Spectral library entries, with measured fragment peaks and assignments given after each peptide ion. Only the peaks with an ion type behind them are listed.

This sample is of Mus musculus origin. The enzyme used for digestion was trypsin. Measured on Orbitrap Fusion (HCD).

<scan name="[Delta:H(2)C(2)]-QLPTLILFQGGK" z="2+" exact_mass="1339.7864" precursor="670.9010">
<MZ>120.08 127.09 129.10 130.09 147.11 155.08 171.11 181.10 187.14 197.13 199.11 204.13 215.14 227.17 240.17 251.14 261.15 268.17 294.18 312.19 371.20 372.19 389.22 425.28 536.29 538.36 632.35 649.37 692.44 762.46 875.53 976.58 1056.59 1073.64</MZ>
<rel_int>9 47 6 2 3 7 8 9 2 6 10 4 3 4 100 3 14 31 15 22 6 13 19 20 32 8 4 31 18 17 14 8 3 34</rel_int>
<ion>"imm. F" "a1" "y1-H2O" "y1-NH3" "y1" "b1" "PT-CO internal" "PT-H2O internal" "TL-CO internal" "TL-H2O internal" "PT internal" "y2" "TL internal" "LI internal" "a2" "b2-NH3" "y3" "b2" "LPT-H2O internal" "LPT internal" "y4-H2O" "y4-NH3" "y4" "LPTL internal" "y5" "PTLIL internal" "y6-NH3" "y6" "b6" "y7" "y8" "y9" "y10-NH3" "y10"</ion>
</scan>
Certainty: 90%